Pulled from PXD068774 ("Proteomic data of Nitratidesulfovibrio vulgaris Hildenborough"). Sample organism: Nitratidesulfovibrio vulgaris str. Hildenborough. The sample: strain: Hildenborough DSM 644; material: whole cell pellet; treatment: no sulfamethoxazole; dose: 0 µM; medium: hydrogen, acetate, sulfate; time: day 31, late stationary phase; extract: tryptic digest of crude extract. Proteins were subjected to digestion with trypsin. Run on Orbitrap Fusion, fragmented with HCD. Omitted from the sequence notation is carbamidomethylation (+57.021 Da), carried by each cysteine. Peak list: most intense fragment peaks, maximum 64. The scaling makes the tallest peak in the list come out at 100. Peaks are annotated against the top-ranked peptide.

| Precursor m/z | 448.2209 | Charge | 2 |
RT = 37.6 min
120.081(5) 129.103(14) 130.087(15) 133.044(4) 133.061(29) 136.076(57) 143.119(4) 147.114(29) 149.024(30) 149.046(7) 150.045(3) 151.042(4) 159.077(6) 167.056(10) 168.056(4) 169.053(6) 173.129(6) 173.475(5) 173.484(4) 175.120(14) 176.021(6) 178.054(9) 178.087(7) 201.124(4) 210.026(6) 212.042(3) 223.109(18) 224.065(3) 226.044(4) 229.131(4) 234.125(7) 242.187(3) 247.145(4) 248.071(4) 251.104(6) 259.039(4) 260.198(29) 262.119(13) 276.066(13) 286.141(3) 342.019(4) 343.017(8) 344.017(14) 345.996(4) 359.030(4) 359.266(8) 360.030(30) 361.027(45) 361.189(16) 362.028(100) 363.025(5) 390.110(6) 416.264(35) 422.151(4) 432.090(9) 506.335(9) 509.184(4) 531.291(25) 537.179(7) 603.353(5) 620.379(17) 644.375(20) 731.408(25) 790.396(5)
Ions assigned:
260.198 y2
147.114 y1
620.379 y5
130.087 y1-17
129.103 y1-18
276.066 b2
506.335 y4
359.266 y3
537.179 b4
390.110 b3
120.081 imm. F
603.353 y5-17
248.071 a2
133.044 imm. C(cam)
509.184 a4
242.187 y2-18
Shortlist:
#1 DCNFVLK [99%]
Formula: C39H62N10O12S
Calculated monoisotopic mass: 894.4269 Da
Mass error: +0.3 ppm
Share of listed intensity explained: 21%
Bond coverage: 5 of 6
Species: Nitratidesulfovibrio vulgaris
Order not shown by the fragments: D1-C2
Probable co-eluting peptide: YSIDGIAR [z=2] - y1 175.120, b2 251.104, y4 416.264, y5 531.291, y6 644.375, y7 731.408